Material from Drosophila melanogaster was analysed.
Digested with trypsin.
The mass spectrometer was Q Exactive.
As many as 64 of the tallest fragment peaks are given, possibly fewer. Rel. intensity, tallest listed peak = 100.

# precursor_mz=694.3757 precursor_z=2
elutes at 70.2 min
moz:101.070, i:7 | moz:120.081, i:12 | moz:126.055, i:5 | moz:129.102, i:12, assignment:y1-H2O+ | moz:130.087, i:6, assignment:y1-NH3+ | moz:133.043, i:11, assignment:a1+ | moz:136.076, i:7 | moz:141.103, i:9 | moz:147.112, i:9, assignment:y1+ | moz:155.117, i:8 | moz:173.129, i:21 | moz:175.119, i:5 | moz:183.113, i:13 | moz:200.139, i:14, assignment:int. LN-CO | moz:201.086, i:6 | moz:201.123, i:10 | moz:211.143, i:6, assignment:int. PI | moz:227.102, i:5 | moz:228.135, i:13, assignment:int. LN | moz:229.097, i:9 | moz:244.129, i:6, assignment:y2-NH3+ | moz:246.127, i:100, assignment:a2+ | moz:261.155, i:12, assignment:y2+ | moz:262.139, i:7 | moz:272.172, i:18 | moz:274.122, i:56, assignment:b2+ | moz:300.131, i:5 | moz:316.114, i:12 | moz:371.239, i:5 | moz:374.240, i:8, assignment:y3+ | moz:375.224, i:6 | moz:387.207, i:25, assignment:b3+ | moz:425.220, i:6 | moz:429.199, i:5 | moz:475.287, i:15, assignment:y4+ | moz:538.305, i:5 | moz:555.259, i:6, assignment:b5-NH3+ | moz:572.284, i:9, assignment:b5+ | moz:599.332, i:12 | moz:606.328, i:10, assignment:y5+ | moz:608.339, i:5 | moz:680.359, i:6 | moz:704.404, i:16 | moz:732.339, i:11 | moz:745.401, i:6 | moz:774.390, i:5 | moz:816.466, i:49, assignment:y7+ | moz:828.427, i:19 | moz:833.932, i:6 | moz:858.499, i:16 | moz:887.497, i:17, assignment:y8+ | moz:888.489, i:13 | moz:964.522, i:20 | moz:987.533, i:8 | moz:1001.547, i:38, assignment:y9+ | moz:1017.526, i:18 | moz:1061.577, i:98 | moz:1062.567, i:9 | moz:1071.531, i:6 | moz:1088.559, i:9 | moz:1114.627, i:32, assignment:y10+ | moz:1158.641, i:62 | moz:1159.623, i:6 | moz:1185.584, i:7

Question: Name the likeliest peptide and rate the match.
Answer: C(+57.02)LLNAPIMTINK [very high, 99%]

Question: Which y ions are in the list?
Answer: y1, y2, y3, y4, y5, y7, y8, y9 and y10.

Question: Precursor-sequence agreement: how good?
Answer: The calculated m/z equals 694.3754; accordingly, the error equals +0.4 ppm.

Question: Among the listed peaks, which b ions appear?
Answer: b2, b3 and b5.

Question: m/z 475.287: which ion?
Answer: m/z 475.287: y4+, the last 4 residues (TINK), charge 1+.